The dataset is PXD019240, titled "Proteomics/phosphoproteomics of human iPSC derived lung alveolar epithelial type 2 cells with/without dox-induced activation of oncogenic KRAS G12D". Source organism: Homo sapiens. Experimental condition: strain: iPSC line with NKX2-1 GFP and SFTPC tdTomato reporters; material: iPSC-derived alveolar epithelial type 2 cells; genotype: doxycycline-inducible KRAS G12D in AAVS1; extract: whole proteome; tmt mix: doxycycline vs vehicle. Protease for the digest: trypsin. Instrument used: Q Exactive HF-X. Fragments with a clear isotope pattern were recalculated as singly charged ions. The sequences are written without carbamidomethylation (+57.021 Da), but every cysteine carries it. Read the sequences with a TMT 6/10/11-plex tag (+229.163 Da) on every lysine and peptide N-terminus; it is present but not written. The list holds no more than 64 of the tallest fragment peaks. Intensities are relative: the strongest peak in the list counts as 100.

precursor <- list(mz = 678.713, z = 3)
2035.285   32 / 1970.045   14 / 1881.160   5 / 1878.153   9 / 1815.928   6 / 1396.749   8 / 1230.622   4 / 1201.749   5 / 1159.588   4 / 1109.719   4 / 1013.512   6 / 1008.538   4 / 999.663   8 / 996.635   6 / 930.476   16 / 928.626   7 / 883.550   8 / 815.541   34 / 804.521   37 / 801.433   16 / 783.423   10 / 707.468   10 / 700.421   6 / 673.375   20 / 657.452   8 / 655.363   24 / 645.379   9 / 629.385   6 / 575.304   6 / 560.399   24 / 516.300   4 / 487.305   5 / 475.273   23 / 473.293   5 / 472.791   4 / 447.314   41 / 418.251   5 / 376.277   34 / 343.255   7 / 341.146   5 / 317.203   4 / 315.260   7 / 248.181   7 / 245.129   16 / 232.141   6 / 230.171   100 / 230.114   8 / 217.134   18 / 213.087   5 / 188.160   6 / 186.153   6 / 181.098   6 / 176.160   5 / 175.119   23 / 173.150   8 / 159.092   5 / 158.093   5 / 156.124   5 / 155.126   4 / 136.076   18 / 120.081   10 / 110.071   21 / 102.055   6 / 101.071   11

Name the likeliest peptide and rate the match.
- STGPTQETQAPFIAK [0.99]

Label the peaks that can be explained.
101.07 (Imm-Q) | 102.06 (Imm-E) | 120.08 (Imm-F) | 230.17 (cleaved tag) | 317.20 (b_1) | 376.28 (y_1) | 418.25 (b_2) | 447.31 (y_2) | 475.27 (b_3) | 560.40 (y_3) | 645.38 (a_5) | 655.36 (b_5-H2O) | 673.38 (b_5) | 707.47 (y_4) | 783.42 (b_6-H2O) | 801.43 (b_6) | 804.52 (y_5) | 930.48 (b_7) | 1013.51 (b_8-H2O) | 1159.59 (b_9) | 1230.62 (b_10)

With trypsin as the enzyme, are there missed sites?
Zero missed sites.